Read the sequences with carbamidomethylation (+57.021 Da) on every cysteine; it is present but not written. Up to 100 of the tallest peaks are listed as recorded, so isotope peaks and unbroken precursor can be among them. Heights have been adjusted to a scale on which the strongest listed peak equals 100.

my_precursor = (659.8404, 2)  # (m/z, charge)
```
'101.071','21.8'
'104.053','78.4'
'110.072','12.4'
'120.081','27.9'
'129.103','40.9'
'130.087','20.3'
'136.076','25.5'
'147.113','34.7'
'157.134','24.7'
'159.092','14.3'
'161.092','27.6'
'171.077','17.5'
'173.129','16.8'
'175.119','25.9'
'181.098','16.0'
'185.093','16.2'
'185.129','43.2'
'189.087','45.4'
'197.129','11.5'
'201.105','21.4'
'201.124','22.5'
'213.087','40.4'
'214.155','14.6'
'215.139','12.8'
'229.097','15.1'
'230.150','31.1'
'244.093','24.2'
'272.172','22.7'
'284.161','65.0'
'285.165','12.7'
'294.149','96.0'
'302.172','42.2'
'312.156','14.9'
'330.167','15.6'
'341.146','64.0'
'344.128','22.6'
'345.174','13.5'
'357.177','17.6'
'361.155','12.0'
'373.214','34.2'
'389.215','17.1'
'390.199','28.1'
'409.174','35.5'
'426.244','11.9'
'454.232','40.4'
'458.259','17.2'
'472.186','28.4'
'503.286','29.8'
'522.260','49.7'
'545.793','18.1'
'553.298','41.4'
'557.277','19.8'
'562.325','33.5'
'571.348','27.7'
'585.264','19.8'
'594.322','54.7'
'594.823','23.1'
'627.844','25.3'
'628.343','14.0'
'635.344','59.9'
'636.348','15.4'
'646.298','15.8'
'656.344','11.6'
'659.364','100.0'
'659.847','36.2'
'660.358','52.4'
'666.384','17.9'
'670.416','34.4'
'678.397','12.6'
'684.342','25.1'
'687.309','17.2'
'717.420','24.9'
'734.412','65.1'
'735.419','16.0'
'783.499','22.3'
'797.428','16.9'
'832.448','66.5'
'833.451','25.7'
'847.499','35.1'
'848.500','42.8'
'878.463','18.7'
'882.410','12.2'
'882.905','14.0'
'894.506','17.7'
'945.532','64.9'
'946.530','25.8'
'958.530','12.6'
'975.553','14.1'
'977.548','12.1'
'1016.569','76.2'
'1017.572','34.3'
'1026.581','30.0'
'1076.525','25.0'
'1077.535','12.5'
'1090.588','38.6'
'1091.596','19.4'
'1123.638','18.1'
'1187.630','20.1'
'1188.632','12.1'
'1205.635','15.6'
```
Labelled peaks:
y1 147.113
y2 294.149
y3 409.174
y4 522.260
y5 635.344
y6 734.412
y7 847.499
y8 975.553
y9 1090.588
y9(2+) 545.793
y10 1187.630
y10(2+) 594.322
b2 229.097
b3 344.128
b4 472.186
b5 585.264
b6 684.342
b7 797.428
y1-H2O 129.103
y1-NH3 130.087
y2-CH4SO 230.150
y4-CH4SO 458.259
y5-CH4SO 571.348
y6-CH4SO 670.416
y7-CH4SO 783.499
y8-NH3 958.530
y9-CH4SO 1026.581
y10-CH4SO 1123.638
y10-CH4SO(2+) 562.325
a2 201.105
a5 557.277
a6 656.344
parent-CH4SO(2+) 627.844
int(PDQ) 341.146
int(DQL) 357.177
int(PDQL) 454.232
int(PDQLV) 553.298
int(PDQLVI) 666.384
immonium Q 101.071
immonium M 104.053
y10(2+)+i 594.823
parent-CH4SO(2+)+i 628.343
y5+i 636.348
y6+i 735.419
y9+i 1091.596
y10+i 1188.632
Best match: MPDQLVILDM(ox)K
Certainty: near certain, 99%
PTMs: oxidation on M10 | Molecular formula: C57H99N13O18S2 | Calculated monoisotopic mass: 1317.6672 Da | Error: -0.8 ppm | Share of listed intensity explained: 49% | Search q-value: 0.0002 | Observed mass: 1317.666 Da | Residues the ladder does not order: none

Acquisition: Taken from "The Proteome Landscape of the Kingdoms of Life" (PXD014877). Sample details: organism: Gallus gallus; fraction: high-pH fraction 7. The sample was digested using trypsin. The instrument was Q Exactive, and the fragmentation method was HCD.